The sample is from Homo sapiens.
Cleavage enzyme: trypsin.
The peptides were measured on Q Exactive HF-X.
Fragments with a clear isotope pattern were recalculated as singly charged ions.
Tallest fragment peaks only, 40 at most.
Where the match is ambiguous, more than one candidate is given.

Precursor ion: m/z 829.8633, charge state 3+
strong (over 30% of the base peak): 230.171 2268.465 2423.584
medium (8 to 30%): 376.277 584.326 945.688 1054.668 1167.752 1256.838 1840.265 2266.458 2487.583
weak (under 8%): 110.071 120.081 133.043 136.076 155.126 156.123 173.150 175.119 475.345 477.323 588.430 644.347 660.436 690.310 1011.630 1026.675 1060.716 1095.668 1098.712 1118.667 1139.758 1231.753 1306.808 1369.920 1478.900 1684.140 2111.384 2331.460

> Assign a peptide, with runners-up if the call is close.
(+229.16)-M(+15.99)GVDK(+229.16)IIPVDK(+229.16)LVK(+229.16)
Assignment confidence: high

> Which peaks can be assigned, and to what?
{"whole tag": 230.171, "y(4)+": 945.688, "y(7)+": 1256.838, "b(7)-CH4SO+": 1167.752, "y(1)+": 376.277, "b(6)-CH4SO+": 1054.668, "prec+": 2487.583, "y(10)+": 1840.265, "b(4)-CH4SO+": 584.326, "b(10)-CH4SO+": 1478.900, "b(7)+": 1231.753, "y(13)+": 2111.384, "y(2)+": 475.345, "b(6)+": 1118.667, "y(8)+": 1369.920, "y(5)+": 1060.716, "y(3)+": 588.430}

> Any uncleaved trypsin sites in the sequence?
2, located after K5 and K11.

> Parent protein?
Microtubule-associated protein RP/EB family member 1 (MAPRE1, Q15691), residues 85 to 98.

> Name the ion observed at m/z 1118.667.
That's b(6)+ at m/z 1118.667, in other words the first 6 residues (MGVDKI), charge 1+.